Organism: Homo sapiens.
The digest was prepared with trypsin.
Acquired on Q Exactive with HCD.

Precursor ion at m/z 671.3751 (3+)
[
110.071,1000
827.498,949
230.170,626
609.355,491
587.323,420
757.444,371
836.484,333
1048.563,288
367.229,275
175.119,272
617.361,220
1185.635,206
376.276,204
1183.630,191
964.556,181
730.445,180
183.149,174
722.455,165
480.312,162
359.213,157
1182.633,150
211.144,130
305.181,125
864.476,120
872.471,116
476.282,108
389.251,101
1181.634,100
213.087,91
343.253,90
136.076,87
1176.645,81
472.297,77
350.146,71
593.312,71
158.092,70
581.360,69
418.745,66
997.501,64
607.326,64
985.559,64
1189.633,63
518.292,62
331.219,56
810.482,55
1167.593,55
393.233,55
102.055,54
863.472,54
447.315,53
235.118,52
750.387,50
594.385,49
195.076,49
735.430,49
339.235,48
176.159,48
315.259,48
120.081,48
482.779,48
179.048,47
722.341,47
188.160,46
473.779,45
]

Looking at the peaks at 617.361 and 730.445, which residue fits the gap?
The two peaks differ by 113.084; this matches leucine or isoleucine (L/I), residue mass 113.084.

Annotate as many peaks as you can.
y1	175.12
y3	389.25
y4	518.29
y5	617.36
y6	730.45
y7	827.50
y8	964.56
y8(2+)	482.78
y10	1176.65
b1	367.23
b2	480.31
b3	609.36
b3(2+)	305.18
b5	836.48
b5(2+)	418.75
b7	1048.56
b8(2+)	593.31
y1-NH3	158.09
y8-H2O(2+)	473.78
a1	339.24
a3	581.36
internal PI-CO	183.15
internal PI	211.14
internal PD	213.09
internal HP	235.12
internal PDH	350.15
Imm-E	102.06
Imm-H	110.07
intact tag	230.17

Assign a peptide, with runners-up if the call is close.
[TMT6plex]-HLEINPDHPIVETLR
Confidence: near certain

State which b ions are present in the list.
b1, b2, b3, b5, b7 and b8.

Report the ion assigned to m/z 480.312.
The ion at m/z 480.312 is b2, corresponding to the first 2 residues (HL), charge 1+.

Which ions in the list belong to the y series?
y1, y3, y4, y5, y6, y7, y8 and y10.

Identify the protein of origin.
Heat shock protein HSP 90-beta (HSP90AB1, P08238), residues 625 to 639.